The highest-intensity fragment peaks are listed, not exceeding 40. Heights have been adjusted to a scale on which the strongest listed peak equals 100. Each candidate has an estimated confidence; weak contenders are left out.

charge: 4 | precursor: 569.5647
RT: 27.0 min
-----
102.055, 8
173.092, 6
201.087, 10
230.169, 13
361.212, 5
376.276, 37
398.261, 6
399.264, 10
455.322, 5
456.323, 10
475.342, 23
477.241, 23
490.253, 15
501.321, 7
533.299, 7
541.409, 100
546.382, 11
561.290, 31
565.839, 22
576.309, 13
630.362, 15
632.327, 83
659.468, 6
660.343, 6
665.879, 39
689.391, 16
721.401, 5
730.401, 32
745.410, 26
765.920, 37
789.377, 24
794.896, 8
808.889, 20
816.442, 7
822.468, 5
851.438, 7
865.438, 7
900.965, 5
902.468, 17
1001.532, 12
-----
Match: [TMT6plex]-MEAAIAEAEERGELAVK[TMT6plex]
Confidence: very strong
Not ruled out: none found
Monoisotopic mass: 2274.2295 Da
Explained intensity: 65%
Cleavages seen: 14 of 16
Observed mass: 2274.230 Da
Fragment assignments: 102.055 (Imm-E); 173.092 (int(EA-CO)); 201.087 (int(EA)); 230.169 (cleaved tag); 361.212 (b1); 376.276 (y1); 475.342 (y2); 490.253 (b2); 501.321 (y7++); 533.299 (a3); 546.382 (y3); 561.290 (b3); 565.839 (y8++); 630.362 (y9++); 632.327 (b4); 659.468 (y4); 665.879 (y10++); 721.401 (y11-H2O++); 730.401 (y11++); 745.410 (b5); 765.920 (y12++); 808.889 (b13++); 816.442 (b6); 822.468 (y13++); 865.438 (b14++)

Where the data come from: The sample comes from Gallus gallus. Sample conditions: strain: specific-pathogen-free chicken; material: bursa of Fabricius; fraction: 5. The protein sample was treated with trypsin for digestion. Measured on Q Exactive Plus (HCD).